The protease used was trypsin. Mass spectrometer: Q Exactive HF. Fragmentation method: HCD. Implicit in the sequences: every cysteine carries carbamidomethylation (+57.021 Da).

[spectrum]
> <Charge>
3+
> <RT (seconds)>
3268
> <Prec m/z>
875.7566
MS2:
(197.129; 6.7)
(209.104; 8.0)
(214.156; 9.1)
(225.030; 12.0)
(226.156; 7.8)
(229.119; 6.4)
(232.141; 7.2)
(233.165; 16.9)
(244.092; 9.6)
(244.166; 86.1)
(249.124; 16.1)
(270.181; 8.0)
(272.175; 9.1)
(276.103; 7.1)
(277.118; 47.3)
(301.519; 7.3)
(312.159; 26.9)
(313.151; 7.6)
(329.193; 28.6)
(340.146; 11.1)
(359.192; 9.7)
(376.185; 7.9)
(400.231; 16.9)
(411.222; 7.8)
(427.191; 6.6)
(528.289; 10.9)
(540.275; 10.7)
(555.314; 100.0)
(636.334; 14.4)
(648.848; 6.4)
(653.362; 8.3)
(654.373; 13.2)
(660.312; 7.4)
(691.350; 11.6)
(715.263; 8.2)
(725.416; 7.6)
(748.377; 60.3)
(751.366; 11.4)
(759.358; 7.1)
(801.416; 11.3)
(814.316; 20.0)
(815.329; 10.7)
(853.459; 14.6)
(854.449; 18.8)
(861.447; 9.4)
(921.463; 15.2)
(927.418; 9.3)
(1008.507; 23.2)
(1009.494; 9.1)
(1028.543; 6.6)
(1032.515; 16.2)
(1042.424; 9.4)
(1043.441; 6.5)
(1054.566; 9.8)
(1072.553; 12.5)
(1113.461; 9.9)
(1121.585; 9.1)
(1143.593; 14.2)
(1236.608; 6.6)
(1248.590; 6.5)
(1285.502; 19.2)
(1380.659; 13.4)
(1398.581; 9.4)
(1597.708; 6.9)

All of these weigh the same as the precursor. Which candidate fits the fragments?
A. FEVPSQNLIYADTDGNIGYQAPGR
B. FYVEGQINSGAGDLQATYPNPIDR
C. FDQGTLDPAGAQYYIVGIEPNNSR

FEVPSQNLIYADTDGNIGYQAPGR, candidate A.

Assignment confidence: 98%
Ions assigned: 232.141 (y2), 249.124 (a2), 277.118 (b2), 313.151 (int(PSQ)), 329.193 (y3), 376.185 (b3), 400.231 (y4), 427.191 (int(PSQN)), 528.289 (y5), 540.275 (int(PSQNL)), 653.362 (int(PSQNLI)), 691.350 (y6), 748.377 (y7), 861.447 (y8), 1028.543 (b9), 1032.515 (y10), 1248.590 (y12), 1597.708 (y15)